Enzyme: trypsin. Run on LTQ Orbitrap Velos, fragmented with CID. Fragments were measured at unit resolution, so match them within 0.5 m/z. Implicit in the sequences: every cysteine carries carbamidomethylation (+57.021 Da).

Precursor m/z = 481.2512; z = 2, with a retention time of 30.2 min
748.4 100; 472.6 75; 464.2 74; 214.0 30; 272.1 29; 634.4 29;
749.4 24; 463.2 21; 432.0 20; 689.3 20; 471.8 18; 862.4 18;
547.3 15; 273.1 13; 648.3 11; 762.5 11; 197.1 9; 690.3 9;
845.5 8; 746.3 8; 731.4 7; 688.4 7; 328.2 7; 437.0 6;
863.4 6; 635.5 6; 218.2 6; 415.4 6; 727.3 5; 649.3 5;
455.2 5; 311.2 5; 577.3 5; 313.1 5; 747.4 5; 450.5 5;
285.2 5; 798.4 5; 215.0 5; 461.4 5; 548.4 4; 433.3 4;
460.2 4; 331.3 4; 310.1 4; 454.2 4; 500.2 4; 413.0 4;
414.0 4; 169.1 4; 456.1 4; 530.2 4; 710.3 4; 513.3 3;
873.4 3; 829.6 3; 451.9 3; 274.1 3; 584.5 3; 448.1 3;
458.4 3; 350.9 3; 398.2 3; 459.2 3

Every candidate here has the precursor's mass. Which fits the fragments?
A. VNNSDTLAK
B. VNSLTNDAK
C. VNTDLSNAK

VNNSDTLAK, labeled A.

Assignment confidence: near certain
Peak labels: 197.1 b2-NH3; 214.0 b2; 218.2 y2; 310.1 b3-H2O; 311.2 b3-NH3; 328.2 b3; 331.3 y3; 398.2 b4-NH3; 432.0 y8^2; 472.6 parent-H2O^2; 513.3 b5-NH3; 547.3 y5; 548.4 y5+i; 634.4 y6; 635.5 y6+i; 727.3 b7-NH3; 731.4 y7-NH3; 748.4 y7; 749.4 y7+i; 798.4 b8-NH3; 845.5 y8-NH3; 862.4 y8; 863.4 y8+i